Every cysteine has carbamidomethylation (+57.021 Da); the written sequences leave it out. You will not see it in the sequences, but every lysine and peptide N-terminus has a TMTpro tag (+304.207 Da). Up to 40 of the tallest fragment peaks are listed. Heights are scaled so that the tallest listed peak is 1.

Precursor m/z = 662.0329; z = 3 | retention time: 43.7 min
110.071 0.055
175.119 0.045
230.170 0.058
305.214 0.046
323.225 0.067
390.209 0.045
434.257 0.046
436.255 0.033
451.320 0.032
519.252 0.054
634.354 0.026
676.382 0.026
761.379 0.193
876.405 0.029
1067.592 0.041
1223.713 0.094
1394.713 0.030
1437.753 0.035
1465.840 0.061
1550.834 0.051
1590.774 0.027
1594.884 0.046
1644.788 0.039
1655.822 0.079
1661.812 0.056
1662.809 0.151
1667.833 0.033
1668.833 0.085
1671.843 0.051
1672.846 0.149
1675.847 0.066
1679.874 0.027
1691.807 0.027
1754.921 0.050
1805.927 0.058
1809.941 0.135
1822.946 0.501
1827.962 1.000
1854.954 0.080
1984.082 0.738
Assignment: EIEKDLEEQSR
Assignment confidence: very strong
Mods: only the fixed ones
Formula: C72[13C]14H144N18[15N]4O30
Calculated mass: 1983.0770 Da
Precursor mass error: -0.1 ppm
Intensity explained: 34%
Backbone bonds with an ion: 8 of 10
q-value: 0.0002
From protein: Adaptor protein, phosphotyrosine interacting with PH domain and leucine zipper 1 (Appl1, A0ABK0M7T7)
Residues: 670-680
Precursor neutral mass: 1983.077 Da
Order not shown by the fragments: L6-E7, Q9-S10
Peak assignments: 175.119 -> y1, 390.209 -> y3, 519.252 -> y4, 761.379 -> y6, 876.405 -> y7, 1437.753 -> y9, 1550.834 -> y10, 434.257 -> b1, 676.382 -> b3, 1223.713 -> b5, 1465.840 -> b7, 1594.884 -> b8, 1984.082 -> precursor, 305.214 -> cleaved tag

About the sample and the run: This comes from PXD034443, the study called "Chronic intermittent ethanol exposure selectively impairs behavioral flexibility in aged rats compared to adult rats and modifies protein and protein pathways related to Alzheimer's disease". Taxon: Rattus norvegicus. Recorded for this sample: material: hippocampus; time: young adult (8 weeks old at start); tmt mix: ethanol gavage and water gavage rats; fraction: 13. The digesting enzyme was trypsin. Recorded on Q Exactive HF.